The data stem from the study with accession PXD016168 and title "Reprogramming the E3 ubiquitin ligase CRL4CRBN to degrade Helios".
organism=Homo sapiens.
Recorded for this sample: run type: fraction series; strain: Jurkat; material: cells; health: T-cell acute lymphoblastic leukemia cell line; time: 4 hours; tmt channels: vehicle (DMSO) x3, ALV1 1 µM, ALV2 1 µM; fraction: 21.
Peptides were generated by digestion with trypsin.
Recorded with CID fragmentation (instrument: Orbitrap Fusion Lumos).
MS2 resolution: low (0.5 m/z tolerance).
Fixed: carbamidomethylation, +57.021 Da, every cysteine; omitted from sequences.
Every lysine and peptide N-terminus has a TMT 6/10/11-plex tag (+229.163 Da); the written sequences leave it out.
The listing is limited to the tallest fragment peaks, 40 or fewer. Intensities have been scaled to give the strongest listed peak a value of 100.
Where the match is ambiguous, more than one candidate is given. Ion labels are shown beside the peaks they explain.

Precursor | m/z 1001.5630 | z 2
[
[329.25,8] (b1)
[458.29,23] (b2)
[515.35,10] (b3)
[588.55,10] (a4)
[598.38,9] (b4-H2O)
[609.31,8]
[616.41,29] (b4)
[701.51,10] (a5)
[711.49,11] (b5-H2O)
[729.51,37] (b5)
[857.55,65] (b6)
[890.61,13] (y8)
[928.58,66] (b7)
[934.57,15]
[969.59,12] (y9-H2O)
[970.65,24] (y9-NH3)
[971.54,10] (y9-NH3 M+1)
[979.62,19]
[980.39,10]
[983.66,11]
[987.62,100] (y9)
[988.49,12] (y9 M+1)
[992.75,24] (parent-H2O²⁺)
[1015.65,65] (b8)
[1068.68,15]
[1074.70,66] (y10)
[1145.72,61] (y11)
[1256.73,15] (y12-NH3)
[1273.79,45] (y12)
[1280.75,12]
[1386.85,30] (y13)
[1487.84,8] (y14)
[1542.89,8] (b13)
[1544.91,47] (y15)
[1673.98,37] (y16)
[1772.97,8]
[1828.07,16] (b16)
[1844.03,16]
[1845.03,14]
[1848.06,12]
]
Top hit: VEGTLQASPPGYLTALR [0.99]
PTMs: only the fixed ones
Chemical formula: C87[13C]4H149N22[15N]O27
Precursor mass error: +0.8 ppm
Matched intensity: 86%
Backbone bonds with an ion: 11 of 16
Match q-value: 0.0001
From protein: Ectonucleoside triphosphate diphosphohydrolase 6 (ENTPD6, O75354)
Position in protein: 265-281